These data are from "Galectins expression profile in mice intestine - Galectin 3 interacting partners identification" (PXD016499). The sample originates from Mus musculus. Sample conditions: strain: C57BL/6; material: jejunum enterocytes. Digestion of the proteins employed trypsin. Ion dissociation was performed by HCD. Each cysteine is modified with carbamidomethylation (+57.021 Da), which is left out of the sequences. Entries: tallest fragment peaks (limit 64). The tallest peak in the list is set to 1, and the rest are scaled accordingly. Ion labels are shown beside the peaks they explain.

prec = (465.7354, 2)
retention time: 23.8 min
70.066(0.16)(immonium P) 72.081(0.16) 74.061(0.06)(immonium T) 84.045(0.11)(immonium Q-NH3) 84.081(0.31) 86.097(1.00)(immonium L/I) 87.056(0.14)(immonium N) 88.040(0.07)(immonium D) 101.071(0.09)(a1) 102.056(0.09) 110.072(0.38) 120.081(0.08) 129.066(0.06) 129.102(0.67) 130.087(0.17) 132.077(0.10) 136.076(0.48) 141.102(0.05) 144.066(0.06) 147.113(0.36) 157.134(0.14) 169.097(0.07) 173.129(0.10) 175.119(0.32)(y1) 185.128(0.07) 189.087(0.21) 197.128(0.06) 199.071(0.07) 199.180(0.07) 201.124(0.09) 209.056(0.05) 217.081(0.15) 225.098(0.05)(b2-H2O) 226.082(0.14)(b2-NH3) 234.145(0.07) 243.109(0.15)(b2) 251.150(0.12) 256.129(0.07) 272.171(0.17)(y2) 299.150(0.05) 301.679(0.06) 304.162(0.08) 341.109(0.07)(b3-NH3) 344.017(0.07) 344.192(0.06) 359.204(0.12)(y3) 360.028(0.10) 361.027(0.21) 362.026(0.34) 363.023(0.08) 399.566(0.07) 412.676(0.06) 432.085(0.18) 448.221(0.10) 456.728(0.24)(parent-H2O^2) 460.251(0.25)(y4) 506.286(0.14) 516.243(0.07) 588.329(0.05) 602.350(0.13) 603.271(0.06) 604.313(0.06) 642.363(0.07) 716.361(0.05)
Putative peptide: QNDLTSPR
Confidence: 99%
Also possible: none found
Formula: C37H63N13O15 | Calculated monoisotopic mass: 929.4567 Da | Error: -0.4 ppm | Intensity explained: 33% | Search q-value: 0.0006 | From protein: AFG1-like ATPase (Afg1l, Q3V384) | Position in protein: 318-325 | Protein's organism: Mus musculus | Observed mass: 929.456 Da